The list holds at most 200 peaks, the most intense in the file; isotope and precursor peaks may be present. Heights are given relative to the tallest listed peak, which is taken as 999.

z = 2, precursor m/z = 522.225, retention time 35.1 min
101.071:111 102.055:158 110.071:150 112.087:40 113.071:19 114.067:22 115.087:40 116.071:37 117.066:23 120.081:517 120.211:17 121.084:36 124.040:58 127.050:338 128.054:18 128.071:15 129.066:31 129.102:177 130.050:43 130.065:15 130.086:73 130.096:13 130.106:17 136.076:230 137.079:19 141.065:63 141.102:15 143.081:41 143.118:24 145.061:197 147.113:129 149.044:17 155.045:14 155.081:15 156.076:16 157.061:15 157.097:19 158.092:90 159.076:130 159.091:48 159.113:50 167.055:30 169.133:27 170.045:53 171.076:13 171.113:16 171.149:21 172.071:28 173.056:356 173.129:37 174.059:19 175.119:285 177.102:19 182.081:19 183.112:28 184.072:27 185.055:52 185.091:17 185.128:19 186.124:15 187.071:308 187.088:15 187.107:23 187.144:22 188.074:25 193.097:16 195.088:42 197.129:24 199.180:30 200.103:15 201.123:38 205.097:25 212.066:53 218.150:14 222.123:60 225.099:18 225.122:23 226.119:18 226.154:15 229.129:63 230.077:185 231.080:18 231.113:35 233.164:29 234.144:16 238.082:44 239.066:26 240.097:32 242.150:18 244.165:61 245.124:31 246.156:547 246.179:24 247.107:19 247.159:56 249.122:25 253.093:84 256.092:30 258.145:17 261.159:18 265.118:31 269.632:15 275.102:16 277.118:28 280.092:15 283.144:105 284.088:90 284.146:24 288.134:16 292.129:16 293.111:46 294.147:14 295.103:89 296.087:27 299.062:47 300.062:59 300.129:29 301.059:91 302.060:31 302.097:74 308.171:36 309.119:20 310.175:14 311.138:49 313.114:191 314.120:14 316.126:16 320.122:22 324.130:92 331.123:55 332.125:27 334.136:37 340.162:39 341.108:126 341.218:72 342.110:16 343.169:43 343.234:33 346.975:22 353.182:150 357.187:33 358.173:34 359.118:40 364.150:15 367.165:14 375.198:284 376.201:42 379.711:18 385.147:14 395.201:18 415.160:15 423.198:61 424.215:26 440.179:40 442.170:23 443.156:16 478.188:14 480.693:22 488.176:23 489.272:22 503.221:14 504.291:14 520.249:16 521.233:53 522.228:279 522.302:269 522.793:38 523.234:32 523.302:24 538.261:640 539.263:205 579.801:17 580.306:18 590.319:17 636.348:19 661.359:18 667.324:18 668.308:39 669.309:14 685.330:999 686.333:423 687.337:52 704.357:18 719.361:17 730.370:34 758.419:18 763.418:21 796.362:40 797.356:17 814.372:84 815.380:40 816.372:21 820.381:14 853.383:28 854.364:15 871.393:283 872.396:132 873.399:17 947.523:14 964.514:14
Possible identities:
1. GDGEFYEAR 0.99
Mods: none
Calculated monoisotopic mass: 1042.4356 Da
Matched intensity: 61%
Bond coverage: 7 of 8
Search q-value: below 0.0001
Measured neutral mass: 1042.435 Da
Order taken from the database: G1-D2
Peak identities: [(102.055, "imm E"), (112.087, "imm R-NH3"), (120.081, "imm F"), (121.084, "imm F isotope"), (136.076, "imm Y"), (137.079, "imm Y isotope"), (145.061, "a2"), (155.045, "b2-H2O"), (158.092, "y1-NH3"), (159.076, "int. GE-CO"), (173.056, "b2"), (174.059, "b2 isotope"), (175.119, "y1"), (187.071, "int. GE"), (212.066, "b3-H2O"), (229.129, "y2-NH3"), (230.077, "b3"), (231.080, "b3 isotope"), (246.156, "y2"), (247.159, "y2 isotope"), (249.122, "int. EF-CO"), (265.118, "int. YE-CO"), (269.632, "y4^2+"), (275.102, "int. YE-H2O"), (277.118, "int. EF"), (283.144, "int. FY-CO"), (284.088, "int. DGE-H2O"), (284.146, "int. FY-CO isotope"), (293.111, "int. YE"), (302.097, "int. DGE"), (311.138, "int. FY"), (331.123, "a4"), (332.125, "a4 isotope"), (341.108, "b4-H2O"), (342.110, "b4-H2O isotope"), (343.169, "y5^2+"), (357.187, "y3-H2O"), (358.173, "y3-NH3"), (359.118, "b4"), (364.150, "int. YEA"), (375.198, "y3"), (376.201, "y3 isotope"), (440.179, "int. EFY"), (488.176, "b5-H2O"), (520.249, "y4-H2O"), (522.228, "precursor^2+"), (538.261, "y4"), (539.263, "y4 isotope"), (667.324, "y5-H2O"), (668.308, "y5-NH3"), (669.309, "y5-NH3 isotope"), (685.330, "y5"), (686.333, "y5 isotope"), (687.337, "y5 2nd isotope"), (796.362, "y6-H2O"), (814.372, "y6"), (815.380, "y6 isotope"), (853.383, "y7-H2O"), (854.364, "y7-NH3"), (871.393, "y7"), (872.396, "y7 isotope"), (873.399, "y7 2nd isotope")]

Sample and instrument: The biological source of the sample is Drosophila melanogaster. Protease used: trypsin. Instrument: Q Exactive, HCD.